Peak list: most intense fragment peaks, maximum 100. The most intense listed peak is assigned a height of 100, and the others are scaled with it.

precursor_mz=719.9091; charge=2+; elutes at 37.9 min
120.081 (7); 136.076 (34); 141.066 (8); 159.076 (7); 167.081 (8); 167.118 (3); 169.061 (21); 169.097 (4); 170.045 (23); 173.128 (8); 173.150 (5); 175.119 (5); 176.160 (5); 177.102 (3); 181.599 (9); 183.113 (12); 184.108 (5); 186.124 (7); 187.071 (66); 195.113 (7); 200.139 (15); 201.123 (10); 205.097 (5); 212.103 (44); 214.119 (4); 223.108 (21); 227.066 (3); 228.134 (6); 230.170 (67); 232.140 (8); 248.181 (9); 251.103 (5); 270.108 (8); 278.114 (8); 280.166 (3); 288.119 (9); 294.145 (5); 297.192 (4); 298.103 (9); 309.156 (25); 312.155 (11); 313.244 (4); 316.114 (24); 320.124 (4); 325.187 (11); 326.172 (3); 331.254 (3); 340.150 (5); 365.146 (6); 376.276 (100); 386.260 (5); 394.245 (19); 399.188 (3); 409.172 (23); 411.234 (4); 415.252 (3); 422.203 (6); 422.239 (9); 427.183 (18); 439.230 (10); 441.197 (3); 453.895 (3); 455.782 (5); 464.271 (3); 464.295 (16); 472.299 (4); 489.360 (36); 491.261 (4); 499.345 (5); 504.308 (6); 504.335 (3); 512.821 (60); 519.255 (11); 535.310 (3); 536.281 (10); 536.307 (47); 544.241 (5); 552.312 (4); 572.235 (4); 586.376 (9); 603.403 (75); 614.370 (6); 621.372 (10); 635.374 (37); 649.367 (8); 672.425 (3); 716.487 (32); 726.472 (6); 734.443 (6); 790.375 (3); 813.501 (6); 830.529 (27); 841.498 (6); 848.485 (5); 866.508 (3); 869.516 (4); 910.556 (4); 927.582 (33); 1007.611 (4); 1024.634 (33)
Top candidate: (+42.01)-SGEVPPNINIK(+229.16), probability 0.99
Cleavages seen: 9 of 10 | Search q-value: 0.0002 | Precursor neutral mass: 1437.804 Da
What each peak is: 376.276: y1; 489.360: y2; 603.403: y3; 716.487: y4; 830.529: y5; 927.582: y6; 464.295: y6^2; 1024.634: y7; 512.821: y7^2; 187.071: b2; 316.114: b3; 586.376: y3-NH3; 813.501: y5-NH3; 910.556: y6-NH3; 455.782: y6-NH3^2; 1007.611: y7-NH3; 504.308: y7-NH3^2; 169.061: b2-H2O; 298.103: b3-H2O; 159.076: a2; 288.119: a3; 167.118: int(PP-CO); 184.108: int(PN-CO); 195.113: int(PP); 200.139: int(NI-CO); 212.103: int(PN); 228.134: int(NI); 309.156: int(PPN); 325.187: int(PNI); 326.172: int(EVP); 422.239: int(PPNI); 439.230: int(PNIN); 536.281: int(PPNIN); 552.312: int(PNINI); 649.367: int(PPNINI); 230.170: whole tag

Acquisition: The sample comes from Rattus norvegicus. The protein sample was treated with trypsin for digestion. Instrument: Orbitrap Fusion (fragmentation by HCD).